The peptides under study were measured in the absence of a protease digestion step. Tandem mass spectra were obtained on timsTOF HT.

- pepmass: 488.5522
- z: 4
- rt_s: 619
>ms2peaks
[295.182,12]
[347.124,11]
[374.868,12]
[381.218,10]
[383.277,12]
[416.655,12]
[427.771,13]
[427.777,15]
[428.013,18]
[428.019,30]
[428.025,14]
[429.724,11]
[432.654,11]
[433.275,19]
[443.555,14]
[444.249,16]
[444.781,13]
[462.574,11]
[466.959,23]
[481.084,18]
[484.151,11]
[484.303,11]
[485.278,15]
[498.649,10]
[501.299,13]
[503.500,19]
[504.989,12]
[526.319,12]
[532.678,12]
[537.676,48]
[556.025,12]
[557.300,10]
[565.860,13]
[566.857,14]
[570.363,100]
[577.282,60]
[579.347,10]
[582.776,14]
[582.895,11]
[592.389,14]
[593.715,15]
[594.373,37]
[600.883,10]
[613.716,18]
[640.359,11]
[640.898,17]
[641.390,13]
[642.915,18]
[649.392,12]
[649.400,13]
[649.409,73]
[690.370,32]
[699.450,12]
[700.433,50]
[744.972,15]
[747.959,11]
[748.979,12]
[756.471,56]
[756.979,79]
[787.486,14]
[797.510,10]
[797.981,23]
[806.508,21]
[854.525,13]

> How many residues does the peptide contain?
Length: 19 residues.

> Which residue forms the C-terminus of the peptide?
Asparagine (N)

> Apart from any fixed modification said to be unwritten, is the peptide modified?
No, none to report.

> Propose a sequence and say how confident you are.
ATAPVLTPAKITGKGKKRN - 0.99

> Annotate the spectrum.
427.771 [y16++++], 433.275 [y12+++], 444.781 [y8++], 466.959 [y13+++], 484.303 [prec-NH3++++], 537.676 [y15+++], 593.715 [y17+++], 600.883 [y11++], 640.898 [y12-NH3++], 649.409 [y12++], 747.959 [y14-NH3++], 756.471 [y14++], 756.979 [y14++ isotope], 787.486 [y7], 854.525 [y16++]